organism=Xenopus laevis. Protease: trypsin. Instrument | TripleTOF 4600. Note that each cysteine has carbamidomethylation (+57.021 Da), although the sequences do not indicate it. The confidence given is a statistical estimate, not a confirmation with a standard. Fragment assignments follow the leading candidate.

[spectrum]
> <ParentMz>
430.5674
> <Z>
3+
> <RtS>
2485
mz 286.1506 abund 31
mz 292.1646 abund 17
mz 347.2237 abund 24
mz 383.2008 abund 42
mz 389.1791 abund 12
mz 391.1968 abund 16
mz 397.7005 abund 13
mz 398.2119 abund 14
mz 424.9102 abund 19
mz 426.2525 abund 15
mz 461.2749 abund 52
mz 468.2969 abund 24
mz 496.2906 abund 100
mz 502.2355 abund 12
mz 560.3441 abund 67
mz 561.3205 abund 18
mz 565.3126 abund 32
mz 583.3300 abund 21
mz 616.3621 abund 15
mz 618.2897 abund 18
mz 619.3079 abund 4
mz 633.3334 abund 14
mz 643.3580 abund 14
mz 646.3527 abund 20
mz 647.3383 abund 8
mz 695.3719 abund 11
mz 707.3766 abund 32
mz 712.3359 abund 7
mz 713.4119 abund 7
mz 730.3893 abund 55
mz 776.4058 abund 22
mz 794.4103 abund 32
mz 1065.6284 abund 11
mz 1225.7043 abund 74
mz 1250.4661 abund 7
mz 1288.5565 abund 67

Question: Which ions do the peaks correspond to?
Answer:
347.2237	y3 +LSK
461.2749	y4 +N
560.3441	y5 +V
707.3766	y6 +M[Oxidation]
794.4103	y7 +S
397.7005	y7++
286.1506	b2 +RE
383.2008	b3 +P
496.2906	b4 +I
583.3300	b5 +S
292.1646	b5++
776.4058	y7-H2O
565.3126	b5-H2O
712.3359	b6-H2O
468.2969	a4

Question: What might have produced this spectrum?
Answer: REPISM[Oxidation]VNLSK
How sure: near certain
Other candidates: none in contention